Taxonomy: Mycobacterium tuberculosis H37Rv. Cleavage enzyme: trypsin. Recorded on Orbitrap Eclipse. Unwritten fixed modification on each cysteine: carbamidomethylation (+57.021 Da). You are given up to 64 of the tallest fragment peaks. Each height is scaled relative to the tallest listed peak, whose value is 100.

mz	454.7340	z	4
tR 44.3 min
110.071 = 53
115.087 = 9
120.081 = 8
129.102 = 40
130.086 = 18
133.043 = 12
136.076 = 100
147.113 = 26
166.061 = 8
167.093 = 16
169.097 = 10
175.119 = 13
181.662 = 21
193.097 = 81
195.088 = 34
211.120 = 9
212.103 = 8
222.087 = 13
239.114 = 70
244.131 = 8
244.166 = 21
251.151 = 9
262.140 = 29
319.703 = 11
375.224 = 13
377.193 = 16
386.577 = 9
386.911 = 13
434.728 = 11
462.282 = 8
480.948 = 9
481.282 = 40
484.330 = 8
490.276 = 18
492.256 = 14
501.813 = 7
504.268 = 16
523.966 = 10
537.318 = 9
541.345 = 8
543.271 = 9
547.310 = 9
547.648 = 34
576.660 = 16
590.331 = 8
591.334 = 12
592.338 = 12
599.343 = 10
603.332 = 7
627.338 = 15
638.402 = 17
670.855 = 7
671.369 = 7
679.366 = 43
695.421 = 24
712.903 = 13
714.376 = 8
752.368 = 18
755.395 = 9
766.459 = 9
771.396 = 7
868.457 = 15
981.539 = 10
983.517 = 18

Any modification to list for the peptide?
No.

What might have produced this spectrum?
GYTHPAAHLHQVEIDK (prob. 99%)

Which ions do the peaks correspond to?
147.11 is y1; 262.14 is y2; 375.22 is y3; 504.27 is y4; 603.33 is y5; 868.46 is y7; 434.73 is y7(2+); 981.54 is y8; 679.37 is y12(2+); 543.27 is b10(2+); 129.10 is y1-H2O; 130.09 is y1-NH3; 244.13 is y2-H2O; 714.38 is y6-NH3; 670.86 is y12-NH3(2+); 193.10 is a2; 377.19 is HPAA internal; 490.28 is PAAHL internal; 627.34 is PAAHLH internal; 110.07 is immonium H; 136.08 is immonium Y
Likely also present: AAAGPGPLVR/2 at m/z 454.77, with 175.12 is y1; 541.35 is y5; 638.40 is y6; 695.42 is y7; 766.46 is y8